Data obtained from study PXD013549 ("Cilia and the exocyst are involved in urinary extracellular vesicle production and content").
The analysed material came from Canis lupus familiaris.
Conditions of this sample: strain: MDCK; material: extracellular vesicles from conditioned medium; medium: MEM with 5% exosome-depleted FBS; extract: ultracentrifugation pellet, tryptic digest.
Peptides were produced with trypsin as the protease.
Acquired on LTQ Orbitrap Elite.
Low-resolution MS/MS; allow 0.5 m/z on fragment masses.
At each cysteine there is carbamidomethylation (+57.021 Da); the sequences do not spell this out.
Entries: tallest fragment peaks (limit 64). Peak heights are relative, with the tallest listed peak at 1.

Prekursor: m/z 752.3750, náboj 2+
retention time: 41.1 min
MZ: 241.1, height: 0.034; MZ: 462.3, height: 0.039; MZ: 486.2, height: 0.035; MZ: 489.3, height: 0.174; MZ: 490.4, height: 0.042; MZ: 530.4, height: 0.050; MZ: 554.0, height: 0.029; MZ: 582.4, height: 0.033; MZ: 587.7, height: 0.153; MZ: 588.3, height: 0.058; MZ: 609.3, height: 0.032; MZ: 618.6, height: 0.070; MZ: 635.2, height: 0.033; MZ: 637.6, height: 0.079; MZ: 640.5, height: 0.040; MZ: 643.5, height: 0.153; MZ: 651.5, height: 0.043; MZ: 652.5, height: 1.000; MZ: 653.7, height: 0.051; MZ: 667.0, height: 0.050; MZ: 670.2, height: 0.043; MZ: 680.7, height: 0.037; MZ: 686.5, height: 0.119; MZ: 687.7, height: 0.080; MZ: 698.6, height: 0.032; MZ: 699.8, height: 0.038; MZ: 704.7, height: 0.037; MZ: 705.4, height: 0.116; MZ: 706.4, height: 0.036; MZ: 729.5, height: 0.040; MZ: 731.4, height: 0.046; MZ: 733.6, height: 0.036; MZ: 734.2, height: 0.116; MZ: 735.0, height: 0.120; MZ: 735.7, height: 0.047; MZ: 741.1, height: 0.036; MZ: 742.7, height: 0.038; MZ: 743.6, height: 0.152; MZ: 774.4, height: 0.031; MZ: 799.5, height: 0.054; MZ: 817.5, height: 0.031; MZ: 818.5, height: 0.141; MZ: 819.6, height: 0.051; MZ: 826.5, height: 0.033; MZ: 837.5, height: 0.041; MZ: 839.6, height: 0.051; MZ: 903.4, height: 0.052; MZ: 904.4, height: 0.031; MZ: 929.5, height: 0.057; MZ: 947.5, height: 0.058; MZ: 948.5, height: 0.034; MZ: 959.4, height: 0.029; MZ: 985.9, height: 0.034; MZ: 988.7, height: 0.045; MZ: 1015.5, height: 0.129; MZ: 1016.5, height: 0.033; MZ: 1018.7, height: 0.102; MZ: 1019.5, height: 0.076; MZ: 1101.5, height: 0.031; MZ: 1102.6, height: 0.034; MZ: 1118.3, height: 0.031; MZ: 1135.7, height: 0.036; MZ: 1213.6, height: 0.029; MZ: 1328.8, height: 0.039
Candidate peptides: {"AEERAELSESQVR": 0.99}
Modified residues: none; Formula: C60H102N20O25; Share of listed intensity explained: 58%; Measured neutral mass: 1502.735 Da
Annotated peaks:
MZ: 241.1, height: 0.034, id: unassigned; MZ: 462.3, height: 0.039, id: unassigned; MZ: 486.2, height: 0.035, id: b4; MZ: 489.3, height: 0.174, id: y4; MZ: 490.4, height: 0.042, id: y4 isotope; MZ: 530.4, height: 0.050, id: unassigned; MZ: 554.0, height: 0.029, id: unassigned; MZ: 582.4, height: 0.033, id: unassigned; MZ: 587.7, height: 0.153, id: y10^2; MZ: 588.3, height: 0.058, id: unassigned; MZ: 609.3, height: 0.032, id: unassigned; MZ: 618.6, height: 0.070, id: unassigned; MZ: 635.2, height: 0.033, id: unassigned; MZ: 637.6, height: 0.079, id: unassigned; MZ: 640.5, height: 0.040, id: unassigned; MZ: 643.5, height: 0.153, id: y11-18^2; MZ: 651.5, height: 0.043, id: unassigned; MZ: 652.5, height: 1.000, id: y11^2; MZ: 653.7, height: 0.051, id: unassigned; MZ: 667.0, height: 0.050, id: unassigned; MZ: 670.2, height: 0.043, id: unassigned; MZ: 680.7, height: 0.037, id: unassigned; MZ: 686.5, height: 0.119, id: b6; MZ: 687.7, height: 0.080, id: unassigned; MZ: 698.6, height: 0.032, id: unassigned; MZ: 699.8, height: 0.038, id: unassigned; MZ: 704.7, height: 0.037, id: unassigned; MZ: 705.4, height: 0.116, id: y6; MZ: 706.4, height: 0.036, id: y6 isotope; MZ: 729.5, height: 0.040, id: unassigned; MZ: 731.4, height: 0.046, id: unassigned; MZ: 733.6, height: 0.036, id: unassigned; MZ: 734.2, height: 0.116, id: unassigned; MZ: 735.0, height: 0.120, id: unassigned; MZ: 735.7, height: 0.047, id: unassigned; MZ: 741.1, height: 0.036, id: unassigned; MZ: 742.7, height: 0.038, id: unassigned; MZ: 743.6, height: 0.152, id: parent-18^2; MZ: 774.4, height: 0.031, id: unassigned; MZ: 799.5, height: 0.054, id: b7; MZ: 817.5, height: 0.031, id: unassigned; MZ: 818.5, height: 0.141, id: y7; MZ: 819.6, height: 0.051, id: y7 isotope; MZ: 826.5, height: 0.033, id: unassigned; MZ: 837.5, height: 0.041, id: unassigned; MZ: 839.6, height: 0.051, id: unassigned; MZ: 903.4, height: 0.052, id: unassigned; MZ: 904.4, height: 0.031, id: unassigned; MZ: 929.5, height: 0.057, id: y8-18; MZ: 947.5, height: 0.058, id: y8; MZ: 948.5, height: 0.034, id: y8 isotope; MZ: 959.4, height: 0.029, id: unassigned; MZ: 985.9, height: 0.034, id: unassigned; MZ: 988.7, height: 0.045, id: unassigned; MZ: 1015.5, height: 0.129, id: b9; MZ: 1016.5, height: 0.033, id: b9 isotope; MZ: 1018.7, height: 0.102, id: y9; MZ: 1019.5, height: 0.076, id: unassigned; MZ: 1101.5, height: 0.031, id: unassigned; MZ: 1102.6, height: 0.034, id: b10; MZ: 1118.3, height: 0.031, id: unassigned; MZ: 1135.7, height: 0.036, id: unassigned; MZ: 1213.6, height: 0.029, id: b11-17; MZ: 1328.8, height: 0.039, id: unassigned